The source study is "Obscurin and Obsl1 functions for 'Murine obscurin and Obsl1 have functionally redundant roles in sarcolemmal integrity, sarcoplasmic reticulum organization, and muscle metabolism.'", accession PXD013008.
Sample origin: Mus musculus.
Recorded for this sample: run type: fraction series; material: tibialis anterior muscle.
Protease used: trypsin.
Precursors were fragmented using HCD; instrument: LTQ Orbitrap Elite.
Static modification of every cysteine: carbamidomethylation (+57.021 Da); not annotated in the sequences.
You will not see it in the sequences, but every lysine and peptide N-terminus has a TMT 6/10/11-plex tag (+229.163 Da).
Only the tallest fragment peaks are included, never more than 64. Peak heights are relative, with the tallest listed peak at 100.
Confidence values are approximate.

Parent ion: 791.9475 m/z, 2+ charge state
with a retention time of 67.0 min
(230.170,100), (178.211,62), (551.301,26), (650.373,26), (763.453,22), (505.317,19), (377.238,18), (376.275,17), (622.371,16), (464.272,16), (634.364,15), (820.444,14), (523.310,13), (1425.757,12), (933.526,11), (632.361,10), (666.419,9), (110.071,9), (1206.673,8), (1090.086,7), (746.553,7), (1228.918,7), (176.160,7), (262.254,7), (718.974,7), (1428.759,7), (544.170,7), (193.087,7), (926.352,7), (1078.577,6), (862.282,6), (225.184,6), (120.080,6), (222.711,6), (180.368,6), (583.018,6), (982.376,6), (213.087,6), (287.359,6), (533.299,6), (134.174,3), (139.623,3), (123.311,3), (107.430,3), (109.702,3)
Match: FSSVLWEEK, confident, 99%
Mods: only the fixed ones | Precursor error: -0.2 ppm | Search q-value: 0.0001 | Source protein: Dehydrogenase/reductase SDR family member 4 (Dhrs4, Q99LB2) | Protein's organism: Mus musculus
Annotation:
376.275: y1
505.317: y2
634.364: y3
820.444: y4
933.526: y5
1206.673: y8
377.238: b1
464.272: b2
551.301: b3
650.373: b4
763.453: b5
1078.577: b7
533.299: b3-18
632.361: b4-18
523.310: a3
120.080: Imm-F
230.170: tag ion